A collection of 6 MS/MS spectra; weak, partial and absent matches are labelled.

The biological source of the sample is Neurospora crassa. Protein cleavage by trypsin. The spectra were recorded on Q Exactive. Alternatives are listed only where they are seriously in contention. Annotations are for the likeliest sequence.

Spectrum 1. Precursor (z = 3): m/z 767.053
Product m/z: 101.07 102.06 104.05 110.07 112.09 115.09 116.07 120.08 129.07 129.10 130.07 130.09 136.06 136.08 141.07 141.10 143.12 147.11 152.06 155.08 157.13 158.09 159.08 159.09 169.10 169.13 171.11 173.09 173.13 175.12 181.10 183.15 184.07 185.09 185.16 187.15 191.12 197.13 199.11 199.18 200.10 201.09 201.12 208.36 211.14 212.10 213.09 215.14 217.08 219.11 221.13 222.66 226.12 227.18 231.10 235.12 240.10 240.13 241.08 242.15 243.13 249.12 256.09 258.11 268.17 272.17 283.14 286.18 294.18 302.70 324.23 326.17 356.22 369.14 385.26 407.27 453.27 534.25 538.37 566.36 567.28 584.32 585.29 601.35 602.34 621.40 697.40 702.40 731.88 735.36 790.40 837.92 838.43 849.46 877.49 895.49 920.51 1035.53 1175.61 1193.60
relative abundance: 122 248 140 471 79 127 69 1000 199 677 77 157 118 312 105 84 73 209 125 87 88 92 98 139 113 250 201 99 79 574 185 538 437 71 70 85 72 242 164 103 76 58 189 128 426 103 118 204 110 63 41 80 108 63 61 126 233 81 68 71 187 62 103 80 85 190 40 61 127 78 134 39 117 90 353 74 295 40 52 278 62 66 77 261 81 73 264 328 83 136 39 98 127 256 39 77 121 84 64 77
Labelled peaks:
- y1 +R, 175.12
- y3 +PI, 385.26
- b2 +PL, 211.14
- b3 +L, 324.23
- b4 +E, 453.27
- b5 +L, 566.36
- b6 +M, 697.40
- b8 +PT, 895.49
- y1-NH3, 158.09
- y4-H2O, 534.25
- y5-H3PO4, 601.35
- y6-H3PO4, 702.40
- y7-H3PO4, 849.46
- y8-H3PO4, 920.51
- y9-H3PO4, 1035.53
- y11-H3PO4, 1193.60
- b8-H2O, 877.49
- a2, 183.15
- internal LLE, 356.22
- internal PTLGTD, 585.29
- immonium E, 102.06
- immonium M, 104.05
- immonium R-NH3, 112.09
- immonium F, 120.08
Suggested sequence: PLLELMPTLGTDAFTFS[+79.9663]PIR - 95%
Modified residues: phosphorylation on S17
Calculated mass: 2298.1371 Da

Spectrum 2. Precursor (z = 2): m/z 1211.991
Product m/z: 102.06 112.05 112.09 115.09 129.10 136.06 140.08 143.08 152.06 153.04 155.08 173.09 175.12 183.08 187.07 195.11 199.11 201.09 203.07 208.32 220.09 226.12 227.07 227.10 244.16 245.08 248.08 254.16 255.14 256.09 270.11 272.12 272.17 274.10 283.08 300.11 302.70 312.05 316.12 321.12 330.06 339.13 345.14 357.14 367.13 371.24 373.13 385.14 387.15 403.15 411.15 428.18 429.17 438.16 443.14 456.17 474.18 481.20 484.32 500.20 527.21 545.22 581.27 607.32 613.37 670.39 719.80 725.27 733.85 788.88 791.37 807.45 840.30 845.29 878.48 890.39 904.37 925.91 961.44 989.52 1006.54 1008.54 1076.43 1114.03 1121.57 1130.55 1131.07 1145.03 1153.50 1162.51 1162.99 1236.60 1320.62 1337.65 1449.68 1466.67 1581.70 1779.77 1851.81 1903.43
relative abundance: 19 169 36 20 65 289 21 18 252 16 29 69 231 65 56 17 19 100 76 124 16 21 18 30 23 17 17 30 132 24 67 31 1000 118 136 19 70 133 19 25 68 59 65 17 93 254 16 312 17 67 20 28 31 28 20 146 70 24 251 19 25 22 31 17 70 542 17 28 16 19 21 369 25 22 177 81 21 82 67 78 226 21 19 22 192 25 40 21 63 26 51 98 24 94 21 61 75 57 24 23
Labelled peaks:
- y1 +R, 175.12
- y2 +P, 272.17
- y3 +V, 371.24
- y4 +L, 484.32
- y5 +E, 613.37
- y6 +G, 670.39
- y7 +H, 807.45
- y8 +A, 878.48
- y9 +Q, 1006.54
- y10 +D, 1121.57
- y11 +D, 1236.60
- y12 +T, 1337.65
- y13^2 +E, 733.85
- b2 +EA, 201.09
- b4 +SD, 403.15
- b5 +A, 474.18
- b6 +A, 545.22
- y2-H2O, 254.16
- y2-NH3, 255.14
- y9-NH3, 989.52
- y12-NH3, 1320.62
- y16-H3PO4, 1779.77
- y16-H3PO4^2, 890.39
- y17-H3PO4^2, 925.91
- y18-H3PO4^2, 961.44
- b2-H2O, 183.08
- b3-H2O, 270.11
- b4-H2O, 385.14
- b5-H2O, 456.17
- b6-H2O, 527.21
- a1, 102.06
- a2, 173.09
- internal AA-CO, 115.09
- internal AA, 143.08
- internal DA, 187.07
- internal SD, 203.07
- internal DE-H2O, 227.07
- internal DE, 245.08
- internal ASD-H2O, 256.09
- internal ASD, 274.10
- internal ASDA, 345.14
- immonium R-NH3, 112.09
Suggested sequence: EASDAAT[+79.9663]DDETDDQAHGELVPR with an M+1 precursor - 99%
Modified residues: phosphorylation on T7
Calculated mass: 2420.9605 Da

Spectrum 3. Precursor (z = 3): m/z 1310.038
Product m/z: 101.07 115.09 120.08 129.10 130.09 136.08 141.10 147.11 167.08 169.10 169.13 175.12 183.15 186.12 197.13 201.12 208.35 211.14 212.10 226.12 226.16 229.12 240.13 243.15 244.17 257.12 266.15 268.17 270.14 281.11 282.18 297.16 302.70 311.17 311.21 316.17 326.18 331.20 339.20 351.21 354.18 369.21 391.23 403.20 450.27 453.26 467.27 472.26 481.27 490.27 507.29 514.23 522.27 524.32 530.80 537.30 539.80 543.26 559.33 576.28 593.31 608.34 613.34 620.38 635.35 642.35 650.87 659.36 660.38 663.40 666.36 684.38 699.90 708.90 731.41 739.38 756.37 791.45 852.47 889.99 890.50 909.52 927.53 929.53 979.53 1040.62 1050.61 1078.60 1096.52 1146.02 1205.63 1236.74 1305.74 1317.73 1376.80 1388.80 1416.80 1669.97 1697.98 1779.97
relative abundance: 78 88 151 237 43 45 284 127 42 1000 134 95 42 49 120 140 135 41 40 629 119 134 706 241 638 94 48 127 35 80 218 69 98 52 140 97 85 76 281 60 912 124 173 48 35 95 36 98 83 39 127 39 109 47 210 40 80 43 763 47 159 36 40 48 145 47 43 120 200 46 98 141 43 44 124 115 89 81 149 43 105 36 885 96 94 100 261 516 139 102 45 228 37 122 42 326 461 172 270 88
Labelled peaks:
- y1 +K, 147.11
- y2 +P, 244.17
- y3 +F, 391.23
- y5 +PA, 559.33
- y6 +T, 660.38
- y7 +A, 731.41
- y9 +PV, 927.53
- y10 +I, 1040.62
- y12 +PV, 1236.74
- b4, 453.26
- b6 +PI, 663.40
- b7 +Q, 791.45
- b9 +TS, 979.53
- b9^2, 490.27
- b10 +V, 1078.60
- b10^2, 539.80
- b13 +PAA, 1317.73
- b13^2, 659.36
- b14 +V, 1416.80
- b14^2, 708.90
- b17 +PAL, 1697.98
- y1-H2O, 129.10
- y1-NH3, 130.09
- y2-H2O, 226.16
- y9-H2O, 909.52
- y13-H3PO4, 1305.74
- y14-H3PO4, 1376.80
- y18-H3PO4^2, 889.99
- b9-H2O^2, 481.27
- b10-H2O^2, 530.80
- b14-H2O^2, 699.90
- a10, 1050.61
- a14, 1388.80
- internal PAA, 240.13
- internal VPA, 268.17
- internal ATP, 270.14
- internal PAL, 282.18
- internal PAQ, 297.16
- internal PAF, 316.17
- internal QPI, 339.20
- internal PQQ, 354.18
- internal PVAT, 369.21
- internal PAAY, 403.20
- internal PAQPI, 507.29
- internal PQQPA, 522.27
- internal PVATPA, 537.30
- internal PQQPAA, 593.31
- internal PAQPIQ, 635.35
- immonium Q, 101.07
- immonium F, 120.08
- immonium Y, 136.08
Suggested sequence: RPAQPIQTSVPAAVPALPQQPAAYAS[+79.9663]PVIPVATPAFPK with an M+1 precursor - 98%
Modified residues: phosphorylation on S26
Calculated mass: 3926.0859 Da

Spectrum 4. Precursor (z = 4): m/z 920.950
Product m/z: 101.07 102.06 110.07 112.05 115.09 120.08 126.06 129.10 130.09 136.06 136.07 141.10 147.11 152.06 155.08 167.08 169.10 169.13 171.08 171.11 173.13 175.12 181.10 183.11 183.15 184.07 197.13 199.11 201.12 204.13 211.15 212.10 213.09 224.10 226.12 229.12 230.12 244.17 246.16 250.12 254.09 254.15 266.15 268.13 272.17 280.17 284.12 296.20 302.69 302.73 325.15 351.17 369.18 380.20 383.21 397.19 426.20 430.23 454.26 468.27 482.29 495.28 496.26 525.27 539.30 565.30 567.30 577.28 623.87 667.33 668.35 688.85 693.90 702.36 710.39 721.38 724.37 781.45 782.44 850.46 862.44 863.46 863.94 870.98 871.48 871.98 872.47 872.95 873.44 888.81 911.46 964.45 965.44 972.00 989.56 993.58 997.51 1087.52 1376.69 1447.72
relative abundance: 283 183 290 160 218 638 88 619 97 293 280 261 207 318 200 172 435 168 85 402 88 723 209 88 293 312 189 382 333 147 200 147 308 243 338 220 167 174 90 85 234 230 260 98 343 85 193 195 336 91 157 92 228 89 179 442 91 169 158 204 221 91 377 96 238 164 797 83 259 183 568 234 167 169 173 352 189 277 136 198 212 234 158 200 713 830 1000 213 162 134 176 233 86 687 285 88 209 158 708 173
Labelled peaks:
- y1 +R, 175.12
- y2 +A, 246.16
- y3 +H, 383.21
- y4 +V, 482.29
- y6 +GE, 668.35
- y9 +SEL, 997.51
- y13, 1376.69
- y13^2, 688.85
- y14 +A, 1447.72
- y14^2, 724.37
- y19^2, 972.00
- b2-H3PO4, 171.08
- b3-H3PO4, 268.13
- b4-H3PO4, 369.18
- b6-H3PO4, 565.30
- internal APG, 226.12
- internal APP, 266.15
- internal PGPQ, 380.20
- internal PPAM, 397.19
- internal PPAMV, 496.26
- internal PPAMVA, 567.30
- immonium Q, 101.07
- immonium E, 102.06
- immonium H, 110.07
- immonium F, 120.08
Suggested sequence: ST[+79.9663]PTPVNGFGPSTTQLAPPAMVAPGPQSELGEVHAR with an M+2 precursor - 40% or S[+79.9663]TPTPVNGFGPSTTQLAPPAMVAPGPQSELGEVHAR with an M+2 precursor - 25% or STPT[+79.9663]PVNGFGPSTTQLAPPAMVAPGPQSELGEVHAR with an M+2 precursor - 15%

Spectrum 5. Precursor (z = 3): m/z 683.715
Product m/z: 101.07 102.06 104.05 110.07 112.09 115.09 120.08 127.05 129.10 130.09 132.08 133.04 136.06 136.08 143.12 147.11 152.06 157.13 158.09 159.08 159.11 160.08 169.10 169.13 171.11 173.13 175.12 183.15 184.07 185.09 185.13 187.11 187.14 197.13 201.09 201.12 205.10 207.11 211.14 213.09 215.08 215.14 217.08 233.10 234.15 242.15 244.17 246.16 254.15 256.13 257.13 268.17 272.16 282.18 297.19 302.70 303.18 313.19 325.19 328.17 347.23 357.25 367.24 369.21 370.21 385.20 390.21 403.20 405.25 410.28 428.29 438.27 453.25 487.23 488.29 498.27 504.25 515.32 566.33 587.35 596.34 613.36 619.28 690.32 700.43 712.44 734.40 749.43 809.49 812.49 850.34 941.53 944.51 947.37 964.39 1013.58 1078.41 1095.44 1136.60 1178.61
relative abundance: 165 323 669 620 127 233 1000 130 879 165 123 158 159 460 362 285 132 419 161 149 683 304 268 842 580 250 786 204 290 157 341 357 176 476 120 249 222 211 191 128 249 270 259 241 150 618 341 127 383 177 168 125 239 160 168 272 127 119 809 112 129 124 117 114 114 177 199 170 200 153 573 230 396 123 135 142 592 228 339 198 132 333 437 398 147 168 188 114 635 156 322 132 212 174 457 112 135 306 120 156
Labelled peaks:
- y1 +K, 147.11
- y2 +P, 244.17
- y3 +L, 357.25
- y5 +QQ, 613.36
- y6 +V, 712.44
- y7 +P, 809.49
- y7^2, 405.25
- b2^2 +KK, 129.10
- b4^2 +SY, 254.15
- y1-NH3, 130.09
- y5-NH3, 596.34
- immonium Q, 101.07
- immonium E, 102.06
- immonium Y, 136.08
Suggested sequence: KKSYPLIS[+79.9663]EIPVQQLPK with an M+1 precursor - 30% or KKSY[+79.9663]PLISEIPVQQLPK with an M+1 precursor - 25% or KKS[+79.9663]YPLISEIPVQQLPK with an M+1 precursor - 15%

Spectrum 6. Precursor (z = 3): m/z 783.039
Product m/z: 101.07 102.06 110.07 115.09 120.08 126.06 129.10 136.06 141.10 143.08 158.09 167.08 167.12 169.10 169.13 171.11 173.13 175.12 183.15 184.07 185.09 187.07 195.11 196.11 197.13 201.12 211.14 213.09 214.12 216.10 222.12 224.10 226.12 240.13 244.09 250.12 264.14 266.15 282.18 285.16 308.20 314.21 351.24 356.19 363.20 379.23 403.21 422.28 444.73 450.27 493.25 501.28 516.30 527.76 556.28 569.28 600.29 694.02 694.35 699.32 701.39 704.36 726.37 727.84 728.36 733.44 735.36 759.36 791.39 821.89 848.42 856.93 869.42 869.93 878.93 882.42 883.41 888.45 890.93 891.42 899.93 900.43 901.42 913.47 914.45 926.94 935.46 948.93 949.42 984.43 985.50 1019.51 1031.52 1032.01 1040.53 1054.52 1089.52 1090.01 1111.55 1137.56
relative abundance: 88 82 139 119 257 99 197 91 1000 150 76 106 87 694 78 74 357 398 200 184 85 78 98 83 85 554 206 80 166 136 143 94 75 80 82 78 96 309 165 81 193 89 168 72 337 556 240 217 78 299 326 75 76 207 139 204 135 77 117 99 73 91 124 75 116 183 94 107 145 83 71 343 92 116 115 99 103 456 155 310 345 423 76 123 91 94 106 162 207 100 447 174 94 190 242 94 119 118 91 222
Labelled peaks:
- y1 +R, 175.12
- y3 +TS, 363.20
- y17^2, 948.93
- y18^2 +A, 984.43
- y20^2 +PL, 1089.52
- b2 +AP, 169.10
- b3 +P, 266.15
- b4 +L, 379.23
- b5 +A, 450.27
- b8 +PPG, 701.39
- b11^2 +SGR, 501.28
- b17^2, 869.42
- y1-NH3, 158.09
- y17-H3PO4^2, 899.93
- y18-H3PO4^2, 935.46
- y20-H3PO4^2, 1040.53
- a2, 141.10
- a4, 351.24
- a5, 422.28
- internal PLA, 282.18
- internal PPL, 308.20
- immonium Q, 101.07
- b17^2+i, 869.93
- y17-H3PO4^2+i, 900.43
- y17^2+i, 949.42
Suggested sequence: APPLAPPGSGRPSTRQS[+79.9663]MDTSR with an M+1 precursor - 40% or APPLAPPGSGRPS[+79.9663]TRQSMDTSR with an M+1 precursor - 25% or APPLAPPGSGRPST[+79.9663]RQSMDTSR with an M+1 precursor - 20%